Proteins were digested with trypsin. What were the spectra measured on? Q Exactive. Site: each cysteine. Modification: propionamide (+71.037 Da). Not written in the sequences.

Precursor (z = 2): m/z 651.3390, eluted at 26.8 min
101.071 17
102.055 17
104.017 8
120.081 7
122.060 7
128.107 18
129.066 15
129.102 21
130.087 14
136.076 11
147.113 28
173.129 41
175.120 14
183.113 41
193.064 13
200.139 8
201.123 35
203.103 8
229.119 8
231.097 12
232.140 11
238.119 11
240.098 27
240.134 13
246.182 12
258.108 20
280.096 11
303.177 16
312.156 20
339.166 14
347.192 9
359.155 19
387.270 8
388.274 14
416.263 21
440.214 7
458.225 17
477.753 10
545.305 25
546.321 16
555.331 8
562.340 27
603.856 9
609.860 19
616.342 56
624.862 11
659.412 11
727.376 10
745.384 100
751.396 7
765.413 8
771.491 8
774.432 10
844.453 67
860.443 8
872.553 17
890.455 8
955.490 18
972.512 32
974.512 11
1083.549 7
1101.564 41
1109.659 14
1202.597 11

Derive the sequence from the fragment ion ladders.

The precursor m/z of 651.3390 at charge 2+ translates to a neutral mass of 1300.663 Da.

y ions in order from the C-terminus, measured from water plus a proton (19.018):
y1 175.120: +156.102 = R
y2 232.140: +57.020 = G
y3 303.177: +71.037 = A
y4 416.263: +113.086 = L/I
y5 545.305: +129.042 = E
y6 616.342: +71.037 = A
y7 745.384: +129.042 = E
y8 844.453: +99.069 = V
y9 972.512: +128.059 = Q
y10 1101.564: +129.052 = E
y11 1202.597: +101.033 = T
From the end of the y ladder to the whole peptide (MH+): 99.07 = V

We read the b series from the N-terminus, starting from a proton (1.007):
b2 201.123: +200.116 = a gap that fits L/I + S, or T + V (order open)
b4 458.225: +257.102 = a gap that fits A + W, or E + Q (order open)

VTEQVEAELAGR matches; calculated mass 1300.662 Da. Caveat: nothing in these steps tells L from I.

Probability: 99%
Peak assignments:
* 745.384 = y7
* 844.453 = y8
* 616.342 = y6
* 183.113 = b2-H2O
* 1101.564 = y10
* 173.129 = a2
* 201.123 = b2
* 972.512 = y9
* 240.098 = internal EQ-H2O
* 545.305 = y5
* 416.263 = y4
* 258.108 = internal EQ
* 312.156 = b3-H2O
* 359.155 = internal TEQ
* 955.490 = y9-NH3
* 102.055 = imm(E)
* 458.225 = b4
* 101.071 = imm(Q)
* 303.177 = y3
* 129.066 = internal AG
* 175.120 = y1
* 231.097 = internal TE
* 1202.597 = y11
* 232.140 = y2
* 727.376 = y7-H2O
* 477.753 = y9-H2O^2
* 203.103 = internal TE-CO
* 229.119 = internal VE
* 440.214 = b4-H2O
* 1083.549 = y10-H2O